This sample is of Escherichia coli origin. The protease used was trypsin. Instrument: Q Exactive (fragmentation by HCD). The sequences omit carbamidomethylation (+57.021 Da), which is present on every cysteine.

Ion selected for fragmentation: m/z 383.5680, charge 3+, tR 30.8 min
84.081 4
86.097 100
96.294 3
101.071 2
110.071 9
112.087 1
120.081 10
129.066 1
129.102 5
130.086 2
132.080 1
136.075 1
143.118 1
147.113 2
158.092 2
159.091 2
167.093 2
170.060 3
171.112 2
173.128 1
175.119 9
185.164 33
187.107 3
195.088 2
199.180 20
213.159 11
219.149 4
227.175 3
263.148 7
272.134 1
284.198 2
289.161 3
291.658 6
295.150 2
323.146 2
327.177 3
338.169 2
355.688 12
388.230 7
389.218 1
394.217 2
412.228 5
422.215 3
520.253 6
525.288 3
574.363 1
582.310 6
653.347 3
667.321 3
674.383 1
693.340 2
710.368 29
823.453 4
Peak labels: 175.12 (y1); 289.16 (y2); 388.23 (y3); 525.29 (y4); 263.15 (y4^2); 582.31 (y5); 291.66 (y5^2); 653.35 (y6); 327.18 (y6^2); 710.37 (y7); 355.69 (y7^2); 823.45 (y8); 412.23 (y8^2); 213.16 (b2); 158.09 (y1-17); 272.13 (y2-17); 693.34 (y7-17); 185.16 (a2); 101.07 (internal GA-28); 129.07 (internal GA); 143.12 (internal IG-28); 167.09 (internal GH-28); 171.11 (internal IG); 195.09 (internal GH); 199.18 (internal LI-28); 227.18 (internal LI); 284.20 (internal LIG); 323.15 (internal GAGH); 86.10 (imm(L/I)); 110.07 (imm(H)); 112.09 (imm(R-17))
Ranking:
1) LVLIGAGHVNR (almost certain, 99%)
Modified residues: none; Elemental formula: C51H89N17O13; Calculated monoisotopic mass: 1147.6826 Da; Precursor error: -0.4 ppm; Explained intensity: 83%; Backbone bonds with an ion: 9 of 10; Taxon: Escherichia coli; Observed mass: 1147.682 Da; Stretches of unproven order: L1-V2